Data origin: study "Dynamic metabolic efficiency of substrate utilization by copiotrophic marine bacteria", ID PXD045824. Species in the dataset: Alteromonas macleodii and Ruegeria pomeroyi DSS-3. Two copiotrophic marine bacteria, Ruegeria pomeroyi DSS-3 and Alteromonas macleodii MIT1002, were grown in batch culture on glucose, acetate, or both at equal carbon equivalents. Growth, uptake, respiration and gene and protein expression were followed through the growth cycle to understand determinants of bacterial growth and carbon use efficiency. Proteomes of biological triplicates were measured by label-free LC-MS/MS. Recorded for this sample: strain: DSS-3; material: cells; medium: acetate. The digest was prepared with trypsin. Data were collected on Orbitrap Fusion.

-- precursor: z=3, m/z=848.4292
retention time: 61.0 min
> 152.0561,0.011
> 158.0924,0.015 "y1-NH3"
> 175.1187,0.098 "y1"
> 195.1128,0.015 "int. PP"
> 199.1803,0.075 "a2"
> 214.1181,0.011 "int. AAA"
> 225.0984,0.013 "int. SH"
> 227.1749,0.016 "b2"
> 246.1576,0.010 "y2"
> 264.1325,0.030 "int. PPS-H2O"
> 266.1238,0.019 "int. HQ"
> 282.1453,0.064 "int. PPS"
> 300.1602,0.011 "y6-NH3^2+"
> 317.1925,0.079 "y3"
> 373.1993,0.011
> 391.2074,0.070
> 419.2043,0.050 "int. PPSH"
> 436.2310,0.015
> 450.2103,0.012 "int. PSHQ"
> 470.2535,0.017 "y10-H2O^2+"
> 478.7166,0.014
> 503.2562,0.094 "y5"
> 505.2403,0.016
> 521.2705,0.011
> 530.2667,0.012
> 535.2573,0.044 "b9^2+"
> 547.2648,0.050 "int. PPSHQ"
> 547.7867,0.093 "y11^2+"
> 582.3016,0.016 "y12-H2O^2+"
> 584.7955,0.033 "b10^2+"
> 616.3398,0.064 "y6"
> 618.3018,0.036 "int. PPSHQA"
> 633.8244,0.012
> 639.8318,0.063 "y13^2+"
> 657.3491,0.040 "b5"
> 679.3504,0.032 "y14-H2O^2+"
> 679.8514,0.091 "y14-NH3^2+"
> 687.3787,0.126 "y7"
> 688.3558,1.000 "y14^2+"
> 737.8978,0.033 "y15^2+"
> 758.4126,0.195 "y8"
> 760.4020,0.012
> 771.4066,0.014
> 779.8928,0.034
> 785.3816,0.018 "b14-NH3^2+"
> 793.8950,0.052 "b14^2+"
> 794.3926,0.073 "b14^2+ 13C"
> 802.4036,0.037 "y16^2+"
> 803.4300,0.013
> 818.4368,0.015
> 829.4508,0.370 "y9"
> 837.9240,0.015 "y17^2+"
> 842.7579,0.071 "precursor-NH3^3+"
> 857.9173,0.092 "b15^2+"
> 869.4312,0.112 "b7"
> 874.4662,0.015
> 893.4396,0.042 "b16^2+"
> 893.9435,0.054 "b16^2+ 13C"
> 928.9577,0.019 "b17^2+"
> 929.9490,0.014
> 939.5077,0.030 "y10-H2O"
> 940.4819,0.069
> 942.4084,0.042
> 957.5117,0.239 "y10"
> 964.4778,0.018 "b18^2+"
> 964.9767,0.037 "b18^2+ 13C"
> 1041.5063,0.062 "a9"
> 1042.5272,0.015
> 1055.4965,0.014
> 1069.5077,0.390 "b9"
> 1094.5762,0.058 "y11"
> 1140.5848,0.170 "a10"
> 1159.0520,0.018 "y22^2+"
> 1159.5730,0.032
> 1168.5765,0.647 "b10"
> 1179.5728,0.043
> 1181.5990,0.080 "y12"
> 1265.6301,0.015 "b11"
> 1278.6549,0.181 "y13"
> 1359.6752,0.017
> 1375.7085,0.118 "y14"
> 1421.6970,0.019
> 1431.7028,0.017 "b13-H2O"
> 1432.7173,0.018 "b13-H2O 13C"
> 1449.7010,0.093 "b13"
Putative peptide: IIC[+57.0215]NRPDAEVPPSHQAAAIGEAAR
Probability: 0.99
Modifications: carbamidomethylation on C3; Elemental formula: C107H175N35O35S; Calculated monoisotopic mass: 2542.2711 Da; Explained intensity: 91%; Backbone bonds with an ion: 18 of 23; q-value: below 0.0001; Protein match: Beta-lactamase hydrolase-like protein phosphatase-like domain-containing protein (SPO1027, Q5LUM6); Protein positions: 32-55; Organism: Ruegeria pomeroyi; Precursor neutral mass: 2542.266 Da; Order not shown by the fragments: C3-R5, P6-D7, G20-E21